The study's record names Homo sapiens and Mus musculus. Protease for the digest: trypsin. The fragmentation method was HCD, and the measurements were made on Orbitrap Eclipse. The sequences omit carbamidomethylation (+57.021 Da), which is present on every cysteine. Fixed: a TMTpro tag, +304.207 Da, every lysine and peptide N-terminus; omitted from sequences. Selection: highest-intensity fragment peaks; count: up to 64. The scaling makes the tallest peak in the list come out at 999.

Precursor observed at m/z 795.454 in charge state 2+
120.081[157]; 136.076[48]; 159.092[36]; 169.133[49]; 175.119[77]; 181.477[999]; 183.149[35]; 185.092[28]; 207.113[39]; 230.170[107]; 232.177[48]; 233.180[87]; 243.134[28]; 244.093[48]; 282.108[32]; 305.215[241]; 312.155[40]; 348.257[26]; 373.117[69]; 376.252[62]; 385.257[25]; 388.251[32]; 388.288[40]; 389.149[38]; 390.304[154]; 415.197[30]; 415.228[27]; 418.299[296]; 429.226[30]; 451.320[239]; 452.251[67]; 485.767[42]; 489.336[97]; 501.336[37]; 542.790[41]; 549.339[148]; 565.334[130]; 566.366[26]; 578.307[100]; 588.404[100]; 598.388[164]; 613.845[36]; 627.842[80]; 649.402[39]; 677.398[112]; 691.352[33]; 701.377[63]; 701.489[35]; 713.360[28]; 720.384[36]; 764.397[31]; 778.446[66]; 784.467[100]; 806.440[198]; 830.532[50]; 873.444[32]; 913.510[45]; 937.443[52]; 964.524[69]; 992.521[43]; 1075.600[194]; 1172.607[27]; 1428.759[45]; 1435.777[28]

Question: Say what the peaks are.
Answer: 451.320 y1 +K | 598.388 y2 +F | 784.467 y3 +W | 913.510 y4 +E | 1172.607 y6 +MQ | 418.299 b1 +L | 549.339 b2 +M | 677.398 b3 +Q | 806.440 b4 +E | 992.521 b5 +W | 390.304 a1 | 649.402 a3 | 778.446 a4 | 964.524 a5 | 389.149 internal MQE | 120.081 imm F | 159.092 imm W | 305.215 cleaved tag

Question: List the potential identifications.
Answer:
  LMQEWFK: 99%

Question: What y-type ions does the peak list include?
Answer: y1, y2, y3, y4 and y6.

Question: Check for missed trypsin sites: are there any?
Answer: Count: 0.